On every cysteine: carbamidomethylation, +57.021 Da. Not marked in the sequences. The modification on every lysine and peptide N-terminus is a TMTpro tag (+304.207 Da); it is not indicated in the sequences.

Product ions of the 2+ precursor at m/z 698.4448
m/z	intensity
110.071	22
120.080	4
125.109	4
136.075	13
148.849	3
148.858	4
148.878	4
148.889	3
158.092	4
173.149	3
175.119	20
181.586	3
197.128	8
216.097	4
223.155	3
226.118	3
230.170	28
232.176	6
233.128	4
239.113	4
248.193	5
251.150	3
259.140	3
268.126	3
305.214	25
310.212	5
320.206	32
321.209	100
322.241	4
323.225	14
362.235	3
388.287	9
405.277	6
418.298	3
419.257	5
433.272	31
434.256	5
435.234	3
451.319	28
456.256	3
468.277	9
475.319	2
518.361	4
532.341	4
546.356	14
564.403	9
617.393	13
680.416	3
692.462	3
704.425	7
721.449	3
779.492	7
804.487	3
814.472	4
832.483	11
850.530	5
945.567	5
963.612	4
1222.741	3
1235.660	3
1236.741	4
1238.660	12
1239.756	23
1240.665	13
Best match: QLASQLK - 99%
Modifications: only the fixed ones
Error: +0.6 ppm
Intensity explained: 30%
Bond coverage: 6 of 6
Organism: Mus musculus
Residues whose order the peaks leave open: none
Ions assigned: 433.272 = b1; 451.319 = y1; 305.214 = whole tag; 546.356 = b2; 617.393 = b3; 832.483 = b5; 564.403 = y2; 704.425 = b4; 779.492 = y4; 405.277 = a1; 945.567 = b6; 850.530 = y5; 963.612 = y6; 518.361 = a2; 814.472 = b5-H2O; 692.462 = y3; 804.487 = a5

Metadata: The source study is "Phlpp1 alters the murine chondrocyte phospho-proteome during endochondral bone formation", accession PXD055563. The material is from Mus musculus. Conditions of this sample: material: chondrocytes; extract: total protein (unenriched); fraction: 01. Digestion protease: trypsin. Note that the instrument was Orbitrap Fusion Lumos.